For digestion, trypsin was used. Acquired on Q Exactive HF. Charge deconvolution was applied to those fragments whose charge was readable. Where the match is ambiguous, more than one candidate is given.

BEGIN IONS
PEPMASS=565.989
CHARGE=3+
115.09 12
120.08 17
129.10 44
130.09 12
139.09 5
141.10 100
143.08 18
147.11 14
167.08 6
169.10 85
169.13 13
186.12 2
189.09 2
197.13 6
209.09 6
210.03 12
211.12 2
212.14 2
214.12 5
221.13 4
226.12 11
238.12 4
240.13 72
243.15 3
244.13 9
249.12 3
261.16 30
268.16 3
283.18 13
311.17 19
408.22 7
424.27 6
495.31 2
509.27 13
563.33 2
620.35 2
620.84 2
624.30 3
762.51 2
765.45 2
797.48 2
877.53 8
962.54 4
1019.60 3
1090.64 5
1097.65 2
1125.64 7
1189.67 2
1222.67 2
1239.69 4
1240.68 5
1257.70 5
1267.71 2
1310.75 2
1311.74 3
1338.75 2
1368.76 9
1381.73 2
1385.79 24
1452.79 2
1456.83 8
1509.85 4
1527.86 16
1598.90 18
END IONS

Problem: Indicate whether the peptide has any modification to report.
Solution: Negative.

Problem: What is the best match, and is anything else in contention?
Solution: PAAAPVARPLKDTFNK
ID confidence: almost certain, 99%
Competing matches: none found

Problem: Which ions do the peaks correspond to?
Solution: 115.09 [int(AA-CO)], 120.08 [immonium F], 129.10 [y1-H2O], 130.09 [y1-NH3], 141.10 [a2], 143.08 [int(AA)], 147.11 [y1], 169.10 [b2], 169.13 [int(PV-CO)], 197.13 [int(PV)], 212.14 [a3], 214.12 [int(AAA)], 221.13 [int(TF-CO)], 240.13 [b3], 243.15 [y2-H2O], 244.13 [y2-NH3], 249.12 [int(TF)], 261.16 [y2], 268.16 [int(APV)], 283.18 [a4], 311.17 [b4], 408.22 [b5], 424.27 [int(PVAR)], 509.27 [y4], 624.30 [y5], 962.54 [y8], 1189.67 [y10], 1368.76 [y12-NH3], 1385.79 [y12], 1456.83 [y13], 1509.85 [y14-H2O], 1527.86 [y14], 1598.90 [y15]

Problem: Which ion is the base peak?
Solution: The peak at m/z 141.10 belongs to a2, i.e. the first 2 residues (PA), charge 1+, minus CO.